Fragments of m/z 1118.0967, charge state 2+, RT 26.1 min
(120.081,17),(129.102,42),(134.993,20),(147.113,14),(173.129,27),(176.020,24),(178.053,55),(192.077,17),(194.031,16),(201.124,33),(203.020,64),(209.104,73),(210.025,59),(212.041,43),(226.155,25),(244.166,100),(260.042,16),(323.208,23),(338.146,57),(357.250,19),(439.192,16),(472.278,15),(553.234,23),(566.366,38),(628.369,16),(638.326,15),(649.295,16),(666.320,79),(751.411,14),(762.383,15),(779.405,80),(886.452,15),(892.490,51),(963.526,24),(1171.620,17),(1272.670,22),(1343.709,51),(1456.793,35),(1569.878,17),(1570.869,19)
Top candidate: AHETNLLIATSVVEEGVDIPK (confidence 99%)
Modified residues: none | Theoretical neutral mass: 2234.1794 Da | Error: -0.3 ppm | Matched intensity: 66% | Protein match: Endoribonuclease Dicer (Dicer1, Q8R418) | Protein's organism: Mus musculus | Observed mass: 2234.179 Da | Order not shown by the fragments: A1-H2, S11-V13, G16-V17
Peak identities: 129.102: y1-H2O, 147.113: y1, 209.104: b2, 226.155: y2-H2O, 244.166: y2, 338.146: b3, 357.250: y3, 439.192: b4, 472.278: y4, 553.234: b5, 628.369: y6, 638.326: a6, 649.295: b6-NH3, 666.320: b6, 751.411: a7, 762.383: b7-NH3, 779.405: b7, 886.452: y8, 892.490: b8, 963.526: b9, 1171.620: y11, 1272.670: y12, 1343.709: y13, 1456.793: y14, 1569.878: y15, 1570.869: y15 13C

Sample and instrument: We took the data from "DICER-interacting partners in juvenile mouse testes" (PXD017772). organism=Mus musculus. Experimental condition: material: testis lysate; time: 17-18 days postpartum; treatment: anti-DICER immunoprecipitation; extract: immunoprecipitate, on-bead trypsin digest. The enzyme used for digestion was trypsin. How were the spectra acquired? On Q Exactive HF-X, using HCD.